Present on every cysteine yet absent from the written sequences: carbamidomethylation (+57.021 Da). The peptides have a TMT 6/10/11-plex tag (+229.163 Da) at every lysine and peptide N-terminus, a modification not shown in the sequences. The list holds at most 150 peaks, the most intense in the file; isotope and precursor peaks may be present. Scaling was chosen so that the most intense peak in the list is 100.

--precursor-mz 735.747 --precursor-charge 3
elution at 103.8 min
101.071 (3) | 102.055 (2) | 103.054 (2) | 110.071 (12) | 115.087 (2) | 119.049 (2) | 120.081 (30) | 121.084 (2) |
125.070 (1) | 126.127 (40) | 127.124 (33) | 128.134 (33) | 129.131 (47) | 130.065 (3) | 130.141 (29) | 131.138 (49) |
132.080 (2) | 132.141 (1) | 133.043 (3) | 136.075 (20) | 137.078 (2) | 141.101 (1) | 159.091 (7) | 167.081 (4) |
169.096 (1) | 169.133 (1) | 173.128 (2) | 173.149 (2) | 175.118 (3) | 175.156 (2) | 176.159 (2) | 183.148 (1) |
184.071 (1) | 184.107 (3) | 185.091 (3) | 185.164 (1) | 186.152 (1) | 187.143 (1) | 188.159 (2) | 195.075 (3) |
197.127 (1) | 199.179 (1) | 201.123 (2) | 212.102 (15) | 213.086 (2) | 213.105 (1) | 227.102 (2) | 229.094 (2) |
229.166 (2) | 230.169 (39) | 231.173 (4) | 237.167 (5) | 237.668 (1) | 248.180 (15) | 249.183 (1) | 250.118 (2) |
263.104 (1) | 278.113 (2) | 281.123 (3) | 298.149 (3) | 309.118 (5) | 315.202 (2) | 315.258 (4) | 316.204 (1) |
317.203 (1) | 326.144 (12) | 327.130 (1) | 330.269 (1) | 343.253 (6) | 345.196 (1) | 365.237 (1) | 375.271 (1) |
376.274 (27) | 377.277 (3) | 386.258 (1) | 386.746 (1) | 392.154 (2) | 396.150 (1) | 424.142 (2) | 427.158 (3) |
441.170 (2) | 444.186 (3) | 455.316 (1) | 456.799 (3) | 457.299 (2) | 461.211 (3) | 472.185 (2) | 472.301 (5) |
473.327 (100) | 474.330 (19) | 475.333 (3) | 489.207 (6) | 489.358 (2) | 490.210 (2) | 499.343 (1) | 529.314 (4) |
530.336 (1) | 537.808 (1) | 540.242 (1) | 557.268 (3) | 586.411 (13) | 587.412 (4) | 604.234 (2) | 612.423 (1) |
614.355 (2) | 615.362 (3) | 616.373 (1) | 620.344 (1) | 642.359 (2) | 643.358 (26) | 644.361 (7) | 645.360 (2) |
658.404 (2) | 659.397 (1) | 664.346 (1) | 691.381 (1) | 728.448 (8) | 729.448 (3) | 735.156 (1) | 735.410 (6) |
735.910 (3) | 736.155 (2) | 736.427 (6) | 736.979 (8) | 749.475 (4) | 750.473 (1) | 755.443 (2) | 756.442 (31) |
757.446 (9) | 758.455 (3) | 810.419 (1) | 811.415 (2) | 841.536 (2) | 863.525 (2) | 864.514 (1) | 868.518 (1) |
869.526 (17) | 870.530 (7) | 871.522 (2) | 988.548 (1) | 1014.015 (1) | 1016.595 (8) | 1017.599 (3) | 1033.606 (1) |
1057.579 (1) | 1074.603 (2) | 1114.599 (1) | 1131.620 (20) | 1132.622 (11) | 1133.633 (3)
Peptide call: IEGNLIFDPNNYLPK
Estimated confidence: 99%
Close rivals: none
PTMs: only the fixed ones
Formula: C97[13C]8H163N21[15N]2O28
Monoisotopic mass: 2204.2247 Da
Share of listed intensity explained: 79%
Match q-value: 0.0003
Protein: Apolipoprotein B (APOB, E1BNR0)
Location: 652-666
Identified fragments: 102.055 [Imm-E]; 120.081 [Imm-F]; 121.084 [Imm-F+i]; 126.127 [reporter ion]; 127.124 [reporter ion]; 128.134 [reporter ion]; 129.131 [reporter ion]; 130.141 [reporter ion]; 131.138 [reporter ion]; 132.141 [reporter ion+i]; 136.075 [Imm-Y]; 137.078 [Imm-Y+i]; 184.107 [int(PN-CO)]; 185.091 [int(DP-CO)]; 212.102 [int(PN)]; 213.086 [int(DP)]; 213.105 [int(PN)+i]; 229.094 [int(NN)]; 230.169 [cleaved tag]; 231.173 [cleaved tag+i]; 237.167 [y2²⁺]; 237.668 [y2²⁺+i]; 250.118 [int(NY-CO)]; 263.104 [int(FD)]; 278.113 [int(NY)]; 315.258 [a1]; 326.144 [int(PNN)]; 327.130 [int(DPN)]; 343.253 [b1]; 376.274 [y1]; 377.277 [y1+i]; 392.154 [int(NNY)]; 441.170 [int(DPNN)]; 455.316 [y2-H2O]; 473.327 [y2]; 474.330 [y2+i]; 475.333 [y2+2i]; 489.207 [int(PNNY)]; 490.210 [int(PNNY)+i]; 529.314 [b3]; 537.808 [y7²⁺]; 586.411 [y3]; 587.412 [y3+i]; 615.362 [a4]; 643.358 [b4]; 644.361 [b4+i]; 645.360 [b4+2i]; 728.448 [a5]; 729.448 [a5+i]; 749.475 [y4]; 750.473 [y4+i]; 756.442 [b5]; 757.446 [b5+i]; 758.455 [b5+2i]; 841.536 [a6]; 869.526 [b6]; 870.530 [b6+i]; 1016.595 [b7]; 1017.599 [b7+i]; 1057.579 [y7-NH3]; 1074.603 [y7]; 1114.599 [b8-NH3]; 1131.620 [b8]; 1132.622 [b8+i]; 1133.633 [b8+2i]

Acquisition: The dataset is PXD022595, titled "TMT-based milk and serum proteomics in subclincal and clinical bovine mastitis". Sample from Bos taurus. Conditions of this sample: material: serum. For digestion, trypsin was used. For these measurements the instrument was Q Exactive.